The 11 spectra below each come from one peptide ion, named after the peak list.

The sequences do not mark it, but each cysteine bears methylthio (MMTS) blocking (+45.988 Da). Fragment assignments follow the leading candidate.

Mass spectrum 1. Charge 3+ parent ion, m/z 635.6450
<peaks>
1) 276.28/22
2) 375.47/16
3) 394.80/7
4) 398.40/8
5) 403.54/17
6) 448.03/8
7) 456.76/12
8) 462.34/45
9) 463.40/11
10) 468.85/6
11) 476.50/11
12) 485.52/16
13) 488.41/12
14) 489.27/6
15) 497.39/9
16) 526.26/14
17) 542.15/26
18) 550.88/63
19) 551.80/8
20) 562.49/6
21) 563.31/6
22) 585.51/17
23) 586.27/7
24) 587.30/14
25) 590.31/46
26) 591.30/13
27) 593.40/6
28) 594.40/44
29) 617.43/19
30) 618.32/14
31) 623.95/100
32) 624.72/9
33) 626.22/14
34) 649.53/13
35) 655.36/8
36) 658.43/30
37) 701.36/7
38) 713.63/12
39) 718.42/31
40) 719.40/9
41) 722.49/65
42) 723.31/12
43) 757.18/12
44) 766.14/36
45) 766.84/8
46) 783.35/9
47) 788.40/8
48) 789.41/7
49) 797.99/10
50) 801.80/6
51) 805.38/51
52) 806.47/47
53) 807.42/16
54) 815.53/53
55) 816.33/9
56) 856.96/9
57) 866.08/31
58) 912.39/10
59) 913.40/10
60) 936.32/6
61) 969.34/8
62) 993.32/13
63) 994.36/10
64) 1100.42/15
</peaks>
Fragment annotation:
| m/z | ion |
|---|---|
| 722.49 | b_12++ |
| 550.88 | b_9++ |
| 815.53 | b_14++ |
| 805.38 | y_7 |
| 590.31 | y_5 |
| 462.34 | y_4 |
| 594.40 | b_10++ |
| 766.14 | b_13++ |
| 718.42 | y_6 |
| 866.08 | b_15++ |
| 658.43 | b_11++ |
| 276.28 | y_2 |
| 585.51 | b_10-H2O++ |
| 485.52 | b_8++ |
| 375.47 | y_3 |
| 1100.42 | b_9 |
| 626.22 | y_11++ |
| 526.26 | b_4 |
| 591.30 | y_5 M+1 |
| 993.32 | y_9 |
| 649.53 | b_11-H2O++ |
| 456.76 | b_7++ |
| 463.40 | y_4 M+1 |
| 912.39 | b_7 |
| 994.36 | y_9 M+1 |
| 783.35 | b_6 |
| 497.39 | y_9++ |
| 856.96 | b_15-H2O++ |
| 719.40 | y_6 M+1 |
| 655.36 | b_5 |
| 788.40 | y_7-NH3 |
| 398.40 | b_3 |
| 969.34 | b_8 |
| 701.36 | y_6-NH3 |
| 936.32 | y_8 |
| 801.80 | y_14-H2O++ |
| 468.85 | y_8++ |
ID: RQLQEQEGMSQQSVTR (confident)
Chemical formula: C75H129N27O29S
Precursor mass error: -2.0 ppm
Explained intensity: 65%
Organism: Bemisia tabaci
Order taken from the database: R1-L3

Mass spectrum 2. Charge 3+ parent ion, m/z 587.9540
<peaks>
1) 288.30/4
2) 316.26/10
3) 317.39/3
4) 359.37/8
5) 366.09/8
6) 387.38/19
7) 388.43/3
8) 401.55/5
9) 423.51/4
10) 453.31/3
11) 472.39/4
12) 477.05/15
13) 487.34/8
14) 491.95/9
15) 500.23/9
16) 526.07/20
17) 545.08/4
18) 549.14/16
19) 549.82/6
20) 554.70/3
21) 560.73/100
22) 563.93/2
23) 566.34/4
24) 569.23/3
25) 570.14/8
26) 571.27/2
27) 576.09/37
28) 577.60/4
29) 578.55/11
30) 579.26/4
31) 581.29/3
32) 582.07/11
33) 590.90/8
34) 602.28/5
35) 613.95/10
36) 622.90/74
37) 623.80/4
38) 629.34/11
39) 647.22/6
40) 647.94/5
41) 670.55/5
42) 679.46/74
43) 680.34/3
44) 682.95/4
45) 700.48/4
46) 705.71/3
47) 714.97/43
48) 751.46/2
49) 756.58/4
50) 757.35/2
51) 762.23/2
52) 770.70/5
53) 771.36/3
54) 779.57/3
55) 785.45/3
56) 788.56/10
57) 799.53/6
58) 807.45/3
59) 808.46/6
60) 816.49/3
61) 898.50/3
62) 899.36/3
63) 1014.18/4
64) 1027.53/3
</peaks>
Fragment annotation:
| m/z | ion |
|---|---|
| 622.90 | y_11++ |
| 679.46 | y_12++ |
| 714.97 | y_13++ |
| 526.07 | y_14+++ |
| 549.14 | y_10++ |
| 629.34 | b_11-H2O++ |
| 582.07 | precursor-H2O+++ |
| 316.26 | b_3-H2O |
| 613.95 | y_11-H2O++ |
| 788.56 | y_14++ |
| 491.95 | y_9++ |
| 500.23 | b_5-H2O |
| 487.34 | y_5 |
| 602.28 | y_6 |
ID: EGFALM(ox)DHDKDGIIGK (confident)
Chemical formula: C76H120N20O26S
Precursor mass error: -0.1 ppm
Explained intensity: 46%
Organism: Bemisia tabaci
Order taken from the database: E1-G2, H8-K10, G12-K16

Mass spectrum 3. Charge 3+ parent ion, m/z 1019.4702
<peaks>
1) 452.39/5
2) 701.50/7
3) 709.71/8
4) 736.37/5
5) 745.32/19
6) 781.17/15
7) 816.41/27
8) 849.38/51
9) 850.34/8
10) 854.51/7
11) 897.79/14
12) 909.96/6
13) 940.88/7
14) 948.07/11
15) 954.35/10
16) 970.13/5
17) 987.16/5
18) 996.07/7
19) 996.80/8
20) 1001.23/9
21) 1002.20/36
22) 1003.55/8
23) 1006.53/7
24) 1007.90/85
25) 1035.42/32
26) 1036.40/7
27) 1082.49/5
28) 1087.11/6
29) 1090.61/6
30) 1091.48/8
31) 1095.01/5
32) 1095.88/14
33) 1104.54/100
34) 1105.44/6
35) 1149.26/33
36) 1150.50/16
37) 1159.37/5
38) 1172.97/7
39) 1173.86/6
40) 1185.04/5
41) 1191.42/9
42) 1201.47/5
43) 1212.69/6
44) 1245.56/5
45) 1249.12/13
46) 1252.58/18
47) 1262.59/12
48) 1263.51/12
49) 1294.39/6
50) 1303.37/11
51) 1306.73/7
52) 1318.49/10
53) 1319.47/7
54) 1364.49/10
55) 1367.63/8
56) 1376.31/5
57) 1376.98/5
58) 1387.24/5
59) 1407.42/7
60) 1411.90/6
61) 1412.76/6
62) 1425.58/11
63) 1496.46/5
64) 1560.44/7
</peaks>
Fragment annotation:
| m/z | ion |
|---|---|
| 1104.54 | b_20++ |
| 849.38 | y_8 |
| 1002.20 | b_19-H2O++ |
| 1035.42 | y_9 |
| 816.41 | b_16++ |
| 745.32 | b_7 or b_14++ |
| 1252.58 | b_23++ |
| 781.17 | b_15++ |
| 1095.88 | b_20-H2O++ or b_20-NH3++ |
| 897.79 | b_17++ |
| 1262.59 | y_11 |
| 1263.51 | y_11 M+1 |
| 1303.37 | b_24++ |
| 1425.58 | y_12 |
| 954.35 | b_18++ |
| 850.34 | y_8 M+1 |
| 709.71 | b_13++ |
| 1367.63 | b_25-H2O++ |
| 1036.40 | y_9 M+1 |
| 1560.44 | b_15 |
| 736.37 | b_14-H2O++ |
| 1245.56 | y_11-NH3 |
| 1159.37 | b_11 |
ID: QAIDDDSNQTAQMAAAYLNWPQATFASK (probable)
Chemical formula: C132H198N36O46S
Precursor mass error: -3.1 ppm
Explained intensity: 53%
Organism: Bemisia tabaci
Order taken from the database: Q1-A11, Q12-M13, P21-A23, F25-K28

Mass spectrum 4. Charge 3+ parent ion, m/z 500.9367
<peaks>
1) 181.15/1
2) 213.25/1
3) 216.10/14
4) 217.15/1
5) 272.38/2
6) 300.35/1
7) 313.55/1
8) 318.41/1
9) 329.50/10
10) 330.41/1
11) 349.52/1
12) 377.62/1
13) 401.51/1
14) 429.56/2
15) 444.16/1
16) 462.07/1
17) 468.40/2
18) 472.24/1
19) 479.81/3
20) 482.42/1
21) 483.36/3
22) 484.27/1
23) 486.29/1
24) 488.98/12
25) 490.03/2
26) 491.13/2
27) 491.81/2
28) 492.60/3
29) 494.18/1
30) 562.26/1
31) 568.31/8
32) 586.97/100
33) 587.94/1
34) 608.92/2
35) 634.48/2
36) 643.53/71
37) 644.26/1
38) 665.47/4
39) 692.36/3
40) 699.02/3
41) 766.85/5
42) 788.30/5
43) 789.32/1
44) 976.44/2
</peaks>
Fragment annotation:
| m/z | ion |
|---|---|
| 586.97 | y_10++ |
| 643.53 | y_11++ |
| 216.10 | b_2 |
| 488.98 | y_8++ |
| 329.50 | b_3 |
| 479.81 | y_8-H2O++ |
| 976.44 | y_8 |
ID: SQLPVPFTYGVHR (probable)
Chemical formula: C70H105N19O18
Precursor mass error: -0.2 ppm
Explained intensity: 74%
Organism: Bemisia tabaci
Order taken from the database: S1-Q2, P4-V5, P6-R13

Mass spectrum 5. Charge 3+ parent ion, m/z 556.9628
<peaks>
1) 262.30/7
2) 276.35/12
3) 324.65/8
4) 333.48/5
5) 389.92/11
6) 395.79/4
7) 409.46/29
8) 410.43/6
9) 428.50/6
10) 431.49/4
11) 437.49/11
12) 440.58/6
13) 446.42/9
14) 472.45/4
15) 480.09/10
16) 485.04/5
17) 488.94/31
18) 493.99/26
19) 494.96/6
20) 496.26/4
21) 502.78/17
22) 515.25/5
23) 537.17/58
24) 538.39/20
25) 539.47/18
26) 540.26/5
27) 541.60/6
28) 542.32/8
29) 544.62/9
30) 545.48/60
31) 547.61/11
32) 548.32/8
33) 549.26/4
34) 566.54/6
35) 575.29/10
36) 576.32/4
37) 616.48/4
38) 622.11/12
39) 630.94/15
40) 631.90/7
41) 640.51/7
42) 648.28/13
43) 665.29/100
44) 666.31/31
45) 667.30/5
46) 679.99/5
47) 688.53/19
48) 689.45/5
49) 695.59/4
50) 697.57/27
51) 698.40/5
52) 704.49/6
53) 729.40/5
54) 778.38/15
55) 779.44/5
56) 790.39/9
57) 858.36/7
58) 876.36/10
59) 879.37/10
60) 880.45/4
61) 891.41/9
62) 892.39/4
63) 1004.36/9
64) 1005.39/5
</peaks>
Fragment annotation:
| m/z | ion |
|---|---|
| 665.29 | y_5 |
| 537.17 | y_4 |
| 666.31 | y_5 M+1 |
| 697.57 | y_12++ |
| 493.99 | b_9-H2O++ |
| 688.53 | y_12-H2O++ |
| 502.78 | b_9++ |
| 630.94 | b_11++ |
| 778.38 | y_6 |
| 648.28 | y_5-NH3 |
| 547.61 | y_9++ |
| 389.92 | y_6++ |
| 437.49 | b_8-H2O++ |
| 575.29 | b_5 |
| 879.37 | y_7 |
| 446.42 | b_8++ or b_4 |
| 790.39 | b_7 |
| 891.41 | b_8 |
| 1004.36 | b_9 |
| 262.30 | y_2 |
| 704.49 | b_12++ |
| 1005.39 | b_9 M+1 |
| 779.44 | y_6 M+1 |
| 395.79 | b_7++ |
| 880.45 | y_7 M+1 |
| 576.32 | b_5 M+1 |
| 892.39 | b_8 M+1 |
ID: FKLGESQTLQQFSR (confident)
Chemical formula: C74H117N21O23
Precursor mass error: +2.1 ppm
Explained intensity: 55%
Organism: Bemisia tabaci
Order taken from the database: F1-K2, L3-E5, S6-Q7, S13-R14

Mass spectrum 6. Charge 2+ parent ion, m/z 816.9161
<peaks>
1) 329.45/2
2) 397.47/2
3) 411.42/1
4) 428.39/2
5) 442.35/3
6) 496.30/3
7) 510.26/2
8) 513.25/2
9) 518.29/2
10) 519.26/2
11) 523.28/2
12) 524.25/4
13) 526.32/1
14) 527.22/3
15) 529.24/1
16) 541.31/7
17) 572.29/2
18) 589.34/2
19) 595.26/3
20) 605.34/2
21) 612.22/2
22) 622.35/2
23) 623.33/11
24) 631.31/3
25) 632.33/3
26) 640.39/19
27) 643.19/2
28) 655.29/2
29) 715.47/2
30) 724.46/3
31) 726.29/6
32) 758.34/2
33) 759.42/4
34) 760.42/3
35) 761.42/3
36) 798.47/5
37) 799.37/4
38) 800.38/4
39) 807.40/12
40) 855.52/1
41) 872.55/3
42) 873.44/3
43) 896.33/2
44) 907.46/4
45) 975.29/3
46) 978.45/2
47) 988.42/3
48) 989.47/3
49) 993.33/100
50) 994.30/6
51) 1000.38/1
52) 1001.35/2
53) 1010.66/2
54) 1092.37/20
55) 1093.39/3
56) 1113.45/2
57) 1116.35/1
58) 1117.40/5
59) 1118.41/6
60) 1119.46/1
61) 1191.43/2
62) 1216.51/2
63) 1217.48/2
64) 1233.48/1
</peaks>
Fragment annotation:
| m/z | ion |
|---|---|
| 993.33 | y_9 |
| 1092.37 | y_10 |
| 640.39 | b_6 |
| 623.33 | b_6-NH3 |
| 541.31 | b_5 |
| 994.30 | y_9 M+1 |
| 726.29 | y_6 |
| 524.25 | b_5-NH3 |
| 907.46 | b_9 |
| 442.35 | b_4 |
| 622.35 | b_6-H2O |
| 896.33 | y_8 |
| 612.22 | a_6 |
ID: VLNDVVPGLADYDSR (confident)
Chemical formula: C71H113N19O25
Precursor mass error: +1.3 ppm
Explained intensity: 58%
Organism: Bemisia tabaci
Order taken from the database: V1-D4, G8-L9, A10-R15

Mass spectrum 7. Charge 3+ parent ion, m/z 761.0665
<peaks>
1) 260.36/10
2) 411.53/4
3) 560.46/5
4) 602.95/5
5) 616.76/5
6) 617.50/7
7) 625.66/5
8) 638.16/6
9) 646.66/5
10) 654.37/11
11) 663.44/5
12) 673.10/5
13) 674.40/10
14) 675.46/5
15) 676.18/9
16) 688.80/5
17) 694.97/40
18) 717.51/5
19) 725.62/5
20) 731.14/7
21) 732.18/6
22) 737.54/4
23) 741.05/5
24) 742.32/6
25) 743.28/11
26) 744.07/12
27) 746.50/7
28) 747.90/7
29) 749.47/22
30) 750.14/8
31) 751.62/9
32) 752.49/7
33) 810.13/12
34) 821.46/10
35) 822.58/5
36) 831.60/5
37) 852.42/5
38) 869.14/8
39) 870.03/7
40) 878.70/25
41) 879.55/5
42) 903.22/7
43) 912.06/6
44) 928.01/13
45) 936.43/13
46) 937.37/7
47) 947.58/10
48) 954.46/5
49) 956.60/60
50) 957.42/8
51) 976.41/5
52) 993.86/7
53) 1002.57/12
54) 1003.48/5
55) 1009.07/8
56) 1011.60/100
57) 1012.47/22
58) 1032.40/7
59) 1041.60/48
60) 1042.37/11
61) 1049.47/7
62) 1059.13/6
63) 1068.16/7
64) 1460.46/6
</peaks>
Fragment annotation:
| m/z | ion |
|---|---|
| 1011.60 | b_19++ |
| 956.60 | y_17++ |
| 1041.60 | y_19++ |
| 694.97 | y_19+++ |
| 878.70 | y_15++ |
| 928.01 | y_16++ |
| 936.43 | y_8 |
| 810.13 | y_14++ |
| 1002.57 | b_19-H2O++ |
| 260.36 | y_2 |
| 821.46 | y_7 |
| 674.40 | y_6 |
| 947.58 | y_17-H2O++ |
| 676.18 | y_18+++ |
| 731.14 | b_14++ |
| 617.50 | y_5 |
| 746.50 | b_8-H2O |
| 1049.47 | y_9 |
| 937.37 | y_8 M+1 |
| 1068.16 | b_20++ |
| 560.46 | b_11++ |
| 822.58 | y_7 M+1 |
| 675.46 | y_6 M+1 |
| 663.44 | b_7 |
| 616.76 | b_12++ |
ID: AQGIGVHTPEEIIDFGKNDLK (confident)
Chemical formula: C101H161N27O33
Precursor mass error: +1.2 ppm
Explained intensity: 61%
Organism: Bemisia tabaci
Order taken from the database: A1-Q2, T8-E11, K17-D19

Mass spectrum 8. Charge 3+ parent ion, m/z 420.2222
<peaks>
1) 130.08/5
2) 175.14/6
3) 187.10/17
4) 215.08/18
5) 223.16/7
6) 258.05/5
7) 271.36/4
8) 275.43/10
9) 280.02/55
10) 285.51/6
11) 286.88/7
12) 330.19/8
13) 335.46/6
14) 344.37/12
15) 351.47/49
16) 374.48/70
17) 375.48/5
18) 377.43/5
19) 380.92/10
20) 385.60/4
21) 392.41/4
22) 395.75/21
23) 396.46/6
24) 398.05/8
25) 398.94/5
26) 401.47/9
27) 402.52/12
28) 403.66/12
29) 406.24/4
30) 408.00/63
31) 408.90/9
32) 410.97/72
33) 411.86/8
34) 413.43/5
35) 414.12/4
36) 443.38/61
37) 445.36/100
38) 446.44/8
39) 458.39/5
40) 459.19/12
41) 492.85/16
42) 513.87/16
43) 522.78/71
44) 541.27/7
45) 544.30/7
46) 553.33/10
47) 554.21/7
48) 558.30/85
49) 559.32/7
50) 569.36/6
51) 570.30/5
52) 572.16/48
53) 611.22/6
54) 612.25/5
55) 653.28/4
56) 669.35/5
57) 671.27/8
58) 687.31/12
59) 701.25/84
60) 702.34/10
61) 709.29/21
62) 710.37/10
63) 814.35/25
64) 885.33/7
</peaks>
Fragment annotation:
| m/z | ion |
|---|---|
| 445.36 | y_4 |
| 558.30 | y_5 |
| 701.25 | b_6 |
| 522.78 | y_9++ |
| 374.48 | y_3 |
| 408.00 | b_7++ |
| 443.38 | b_8++ |
| 280.02 | y_5++ |
| 351.47 | b_6++ |
| 572.16 | b_5 or y_10++ |
| 814.35 | b_7 |
| 215.08 | b_2 |
| 187.10 | a_2 |
| 513.87 | y_9-H2O++ |
| 492.85 | b_9++ |
| 344.37 | y_6++ |
| 687.31 | y_6 |
| 459.19 | b_4 |
| 702.34 | b_6 M+1 |
| 446.44 | y_4 M+1 |
| 223.16 | y_4++ |
| 885.33 | b_8 |
| 559.32 | y_5 M+1 |
| 130.08 | y_1-NH3 |
| 458.39 | y_8++ |
| 375.48 | y_3 M+1 |
ID: DVEDLELAVQK (confident)
Chemical formula: C54H91N13O21
Precursor mass error: -0.4 ppm
Explained intensity: 71%
Organism: Bemisia tabaci
Order taken from the database: D1-V2, Q10-K11

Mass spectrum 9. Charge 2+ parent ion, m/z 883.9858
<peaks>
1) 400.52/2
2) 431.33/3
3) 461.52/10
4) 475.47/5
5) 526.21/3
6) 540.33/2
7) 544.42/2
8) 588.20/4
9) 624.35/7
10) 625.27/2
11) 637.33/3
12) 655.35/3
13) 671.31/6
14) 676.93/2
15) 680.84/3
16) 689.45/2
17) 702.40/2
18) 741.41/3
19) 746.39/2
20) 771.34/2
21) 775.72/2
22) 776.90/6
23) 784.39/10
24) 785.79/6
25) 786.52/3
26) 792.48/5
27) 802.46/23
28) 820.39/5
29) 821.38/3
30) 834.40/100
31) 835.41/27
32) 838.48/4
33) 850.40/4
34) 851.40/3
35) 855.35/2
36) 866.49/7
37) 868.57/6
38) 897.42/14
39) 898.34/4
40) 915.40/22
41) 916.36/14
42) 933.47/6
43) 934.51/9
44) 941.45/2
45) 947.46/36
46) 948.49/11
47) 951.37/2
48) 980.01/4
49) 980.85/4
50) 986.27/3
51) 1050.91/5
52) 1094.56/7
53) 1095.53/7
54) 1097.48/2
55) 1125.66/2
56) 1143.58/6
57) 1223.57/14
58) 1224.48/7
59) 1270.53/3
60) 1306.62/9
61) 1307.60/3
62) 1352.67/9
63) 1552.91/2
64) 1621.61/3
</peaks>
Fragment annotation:
| m/z | ion |
|---|---|
| 834.40 | y_7 |
| 947.46 | y_8 |
| 835.41 | y_7 M+1 |
| 802.46 | b_7-H2O |
| 915.40 | b_8-H2O |
| 1223.57 | y_10 |
| 916.36 | b_8-H2O M+1 |
| 948.49 | y_8 M+1 |
| 1352.67 | y_11 |
| 1306.62 | b_11 |
| 1224.48 | y_10 M+1 |
| 1094.56 | y_9 |
| 624.35 | y_5 |
| 1143.58 | b_10 |
| 933.47 | b_8 |
| 776.90 | y_13++ |
| 820.39 | b_7 |
| 1307.60 | b_11 M+1 |
| 655.35 | b_6-H2O |
| 526.21 | b_5-H2O |
| 821.38 | b_7 M+1 |
| 676.93 | y_11++ |
| 625.27 | y_5 M+1 |
| 1125.66 | b_10-H2O |
| 1552.91 | y_13 |
ID: TISLEEFLPIYSQVK (confident)
Chemical formula: C83H131N17O25
Precursor mass error: +3.9 ppm
Explained intensity: 66%
Organism: Bemisia tabaci
Order taken from the database: T1-I2, S3-L4, P9-I10, S12-K15

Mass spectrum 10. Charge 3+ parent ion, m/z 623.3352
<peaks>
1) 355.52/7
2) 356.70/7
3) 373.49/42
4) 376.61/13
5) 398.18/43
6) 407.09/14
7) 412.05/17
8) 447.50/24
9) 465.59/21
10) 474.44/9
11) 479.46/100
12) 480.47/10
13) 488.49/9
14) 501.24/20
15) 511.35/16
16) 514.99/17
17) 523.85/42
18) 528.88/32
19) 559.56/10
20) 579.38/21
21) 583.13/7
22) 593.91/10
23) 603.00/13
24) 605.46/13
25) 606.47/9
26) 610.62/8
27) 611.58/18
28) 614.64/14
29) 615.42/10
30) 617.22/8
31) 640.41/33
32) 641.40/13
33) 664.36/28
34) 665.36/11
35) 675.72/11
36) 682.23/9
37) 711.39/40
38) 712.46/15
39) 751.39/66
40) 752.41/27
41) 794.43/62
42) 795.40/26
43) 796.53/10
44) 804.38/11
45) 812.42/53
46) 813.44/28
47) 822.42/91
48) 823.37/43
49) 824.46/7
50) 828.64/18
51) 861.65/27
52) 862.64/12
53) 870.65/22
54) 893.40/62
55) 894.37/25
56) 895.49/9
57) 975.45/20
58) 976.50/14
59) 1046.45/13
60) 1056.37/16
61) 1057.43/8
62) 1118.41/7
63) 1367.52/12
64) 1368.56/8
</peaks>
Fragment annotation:
| m/z | ion |
|---|---|
| 479.46 | b_9-H2O++ |
| 822.42 | y_7 |
| 751.39 | y_6 |
| 893.40 | y_8 |
| 794.43 | b_8-H2O |
| 812.42 | b_8 |
| 398.18 | b_8-H2O++ or b_8-NH3++ |
| 823.37 | y_7 M+1 |
| 523.85 | b_10++ |
| 711.39 | b_7 |
| 640.41 | b_6 |
| 528.88 | y_9++ |
| 664.36 | y_5 |
| 813.44 | b_8 M+1 |
| 861.65 | b_16++ |
| 752.41 | y_6 M+1 |
| 795.40 | b_8-H2O M+1 |
| 894.37 | y_8 M+1 |
| 579.38 | y_10++ |
| 975.45 | b_9 |
| 501.24 | y_4 |
| 514.99 | b_10-H2O++ |
| 511.35 | b_5 |
| 1056.37 | y_9 |
| 712.46 | b_7 M+1 |
| 976.50 | b_9 M+1 |
| 603.00 | b_12++ |
| 641.40 | b_6 M+1 |
| 1046.45 | b_10 |
| 665.36 | y_5 M+1 |
| 804.38 | y_7-H2O |
| 593.91 | b_12-H2O++ |
| 559.56 | b_11++ |
| 488.49 | b_9++ |
| 1057.43 | y_9 M+1 |
| 617.22 | precursor-H2O+++ |
ID: RVIAAEATYAASYKPEK (confident)
Chemical formula: C84H134N22O26
Precursor mass error: -0.1 ppm
Explained intensity: 74%
Order taken from the database: R1-A5, K14-E16

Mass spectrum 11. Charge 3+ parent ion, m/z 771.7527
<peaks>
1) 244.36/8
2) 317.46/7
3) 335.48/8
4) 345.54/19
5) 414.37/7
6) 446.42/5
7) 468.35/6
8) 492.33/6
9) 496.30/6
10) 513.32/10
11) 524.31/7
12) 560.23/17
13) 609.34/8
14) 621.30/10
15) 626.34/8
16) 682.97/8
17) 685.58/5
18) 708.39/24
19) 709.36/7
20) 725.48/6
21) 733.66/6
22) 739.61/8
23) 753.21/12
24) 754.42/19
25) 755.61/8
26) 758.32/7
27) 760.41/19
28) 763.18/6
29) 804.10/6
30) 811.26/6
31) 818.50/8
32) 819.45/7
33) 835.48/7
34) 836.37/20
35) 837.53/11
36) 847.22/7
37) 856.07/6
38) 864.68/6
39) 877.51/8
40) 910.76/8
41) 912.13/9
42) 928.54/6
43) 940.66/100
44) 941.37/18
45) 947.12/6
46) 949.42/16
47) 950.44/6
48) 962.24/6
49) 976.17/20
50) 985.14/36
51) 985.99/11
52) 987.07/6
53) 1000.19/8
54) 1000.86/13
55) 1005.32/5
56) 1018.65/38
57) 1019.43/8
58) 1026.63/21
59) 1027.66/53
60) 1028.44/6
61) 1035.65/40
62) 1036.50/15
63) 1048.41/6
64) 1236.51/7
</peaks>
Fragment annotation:
| m/z | ion |
|---|---|
| 1027.66 | y_18-H2O++ |
| 1035.65 | b_18++ |
| 985.14 | b_17++ |
| 708.39 | y_6 |
| 1026.63 | b_18-H2O++ |
| 836.37 | y_7 |
| 976.17 | b_17-H2O++ |
| 949.42 | y_8 |
| 837.53 | y_7 M+1 |
| 621.30 | y_5 |
| 739.61 | b_13++ |
| 682.97 | b_12++ |
| 709.36 | y_6 M+1 |
| 492.33 | y_4 |
| 1048.41 | y_9 |
| 950.44 | y_8 M+1 |
ID: LKPYVSYATIEVIQSEFTPK (probable)
Chemical formula: C109H169N23O32
Precursor mass error: +2.5 ppm
Explained intensity: 35%
Organism: Bemisia tabaci
Order taken from the database: L1-E11, P19-K20

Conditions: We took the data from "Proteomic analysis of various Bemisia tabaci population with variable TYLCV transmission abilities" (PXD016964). The origin of the sample is Bemisia tabaci. Whole-body proteomes of nine laboratory-reared whitefly populations from two cryptic species (MEAM1 and MED) differing in their ability to transmit Tomato yellow leaf curl virus were compared. The aim was to find insect and bacterial symbiont proteins associated with efficient virus transmission, with three biological and three technical replicates per population. Experimental condition: material: whole adult insects; medium: cotton seedlings. Digestion was done with trypsin. The spectra were recorded on LTQ Orbitrap Velos. Fragment masses are of low resolution, good to about 0.5 m/z.